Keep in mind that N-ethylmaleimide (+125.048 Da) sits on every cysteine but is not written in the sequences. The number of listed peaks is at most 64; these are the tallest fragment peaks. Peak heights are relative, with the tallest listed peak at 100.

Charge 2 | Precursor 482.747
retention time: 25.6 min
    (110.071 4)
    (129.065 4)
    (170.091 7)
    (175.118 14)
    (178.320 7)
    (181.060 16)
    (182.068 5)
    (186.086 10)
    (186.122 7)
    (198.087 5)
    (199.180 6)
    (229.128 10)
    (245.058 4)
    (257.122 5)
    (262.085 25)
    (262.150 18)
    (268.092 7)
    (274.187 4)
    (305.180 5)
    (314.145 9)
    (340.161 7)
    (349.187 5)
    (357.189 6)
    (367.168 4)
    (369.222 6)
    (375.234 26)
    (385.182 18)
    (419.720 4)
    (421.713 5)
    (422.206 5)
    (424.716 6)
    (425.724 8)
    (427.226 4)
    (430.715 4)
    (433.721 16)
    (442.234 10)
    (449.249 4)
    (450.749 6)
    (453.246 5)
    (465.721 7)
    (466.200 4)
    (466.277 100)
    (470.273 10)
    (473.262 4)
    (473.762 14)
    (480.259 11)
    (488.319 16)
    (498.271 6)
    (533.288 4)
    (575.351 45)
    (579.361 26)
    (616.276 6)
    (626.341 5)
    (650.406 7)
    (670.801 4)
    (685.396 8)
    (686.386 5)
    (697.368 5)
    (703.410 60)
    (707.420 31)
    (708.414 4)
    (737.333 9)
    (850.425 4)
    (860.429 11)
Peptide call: NM(ox)QSIISR
Match probability: 0.99
Other candidates: n/a
Mods: oxidation on M2
Chemical formula: C38H69N13O14S
Share of listed intensity explained: 33%
Bond coverage: 7 of 7
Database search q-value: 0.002
Precursor neutral mass: 963.479 Da
Stretches of unproven order: none
Interpreted peaks:
y1	175.118
b2-CH4SO	198.087
b2-NH3	245.058
b2	262.085
y2	262.150
y3	375.234
y7^2	425.724
parent-CH4SO^2	450.749
y4	488.319
y5	575.351
y6-H2O	685.396
y6-NH3	686.386
y6	703.410

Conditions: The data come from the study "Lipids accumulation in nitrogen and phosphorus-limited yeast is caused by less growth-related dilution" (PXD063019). The study's record names Yarrowia lipolytica and Rhodotorula toruloides. Sample conditions: strain: IFO0880; material: cells; method: label-free data-dependent acquisition, Orbitrap Fusion Lumos. Proteins were proteolysed with trypsin. Fragmentation type: HCD.